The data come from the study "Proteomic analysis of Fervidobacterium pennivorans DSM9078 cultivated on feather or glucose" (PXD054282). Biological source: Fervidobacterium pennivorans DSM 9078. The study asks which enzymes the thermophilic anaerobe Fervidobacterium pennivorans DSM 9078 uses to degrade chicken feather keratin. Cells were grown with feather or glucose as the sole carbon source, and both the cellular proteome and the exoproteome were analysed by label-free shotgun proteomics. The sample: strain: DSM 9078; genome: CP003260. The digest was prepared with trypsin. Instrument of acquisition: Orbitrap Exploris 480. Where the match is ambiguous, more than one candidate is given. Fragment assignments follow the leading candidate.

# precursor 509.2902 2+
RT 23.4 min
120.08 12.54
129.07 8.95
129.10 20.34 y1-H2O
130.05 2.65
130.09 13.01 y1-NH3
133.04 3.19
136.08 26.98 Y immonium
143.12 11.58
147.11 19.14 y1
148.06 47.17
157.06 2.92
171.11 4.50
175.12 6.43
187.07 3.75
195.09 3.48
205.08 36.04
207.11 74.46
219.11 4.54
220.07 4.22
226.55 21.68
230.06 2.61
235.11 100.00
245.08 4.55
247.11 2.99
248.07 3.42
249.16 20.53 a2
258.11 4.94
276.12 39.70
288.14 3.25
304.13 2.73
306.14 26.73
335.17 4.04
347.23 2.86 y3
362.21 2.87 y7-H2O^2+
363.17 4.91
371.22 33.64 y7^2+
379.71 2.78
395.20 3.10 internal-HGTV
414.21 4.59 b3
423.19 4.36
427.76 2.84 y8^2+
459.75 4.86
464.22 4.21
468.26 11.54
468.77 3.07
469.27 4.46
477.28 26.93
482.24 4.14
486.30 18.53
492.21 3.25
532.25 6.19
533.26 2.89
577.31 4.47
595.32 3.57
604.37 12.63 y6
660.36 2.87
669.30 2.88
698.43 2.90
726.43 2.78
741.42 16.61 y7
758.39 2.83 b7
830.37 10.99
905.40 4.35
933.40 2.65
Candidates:
  YIHGTVSIK (confidence 99%)
Formula: C47H76N12O13
Theoretical neutral mass: 1016.5655 Da
Error: +0.4 ppm
Share of listed intensity explained: 24%
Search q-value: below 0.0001
Neutral mass: 1016.566 Da
Cleavage: one end was not made by the enzyme
Residues whose order the peaks leave open: G4-V6